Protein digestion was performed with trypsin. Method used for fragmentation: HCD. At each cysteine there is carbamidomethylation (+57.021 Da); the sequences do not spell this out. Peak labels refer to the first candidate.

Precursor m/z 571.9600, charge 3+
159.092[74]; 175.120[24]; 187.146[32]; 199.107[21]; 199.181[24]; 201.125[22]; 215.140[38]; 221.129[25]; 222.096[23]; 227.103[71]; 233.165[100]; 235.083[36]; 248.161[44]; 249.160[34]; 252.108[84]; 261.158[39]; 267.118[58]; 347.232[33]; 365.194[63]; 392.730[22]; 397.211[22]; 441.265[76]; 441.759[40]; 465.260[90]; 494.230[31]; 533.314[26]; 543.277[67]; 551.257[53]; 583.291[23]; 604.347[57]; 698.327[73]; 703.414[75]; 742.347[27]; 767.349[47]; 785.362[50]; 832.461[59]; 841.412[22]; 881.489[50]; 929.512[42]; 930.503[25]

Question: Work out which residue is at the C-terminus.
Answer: Lysine, symbol K.

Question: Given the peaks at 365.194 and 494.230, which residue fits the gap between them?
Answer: The distance between the peaks is 129.036, which fits the residue mass of glutamate (E), 129.043.

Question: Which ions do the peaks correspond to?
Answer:
mz,ion
248.161,y2
347.232,y3
533.314,y4
604.347,y5
703.414,y6
832.461,y7
929.512,y8
465.260,y8 2+
252.108,b2
365.194,b3
494.230,b4
551.257,b5
698.327,b6
785.362,b7
235.083,b2-NH3
767.349,b7-H2O
199.107,internal PE-CO
201.125,internal VT
227.103,internal PE
397.211,internal PEVA
583.291,internal PEVAW
159.092,Imm-W

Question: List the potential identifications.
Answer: {"NHIEGFSPEVAWVTK": "almost certain, 99%"}

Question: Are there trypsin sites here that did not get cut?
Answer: Count: 0.

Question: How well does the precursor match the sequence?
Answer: Computed m/z 571.9580, giving +3.5 ppm error.

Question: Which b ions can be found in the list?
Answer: b2, b3, b4, b5, b6 and b7.

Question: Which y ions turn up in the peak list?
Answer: y2, y3, y4, y5, y6, y7 and y8.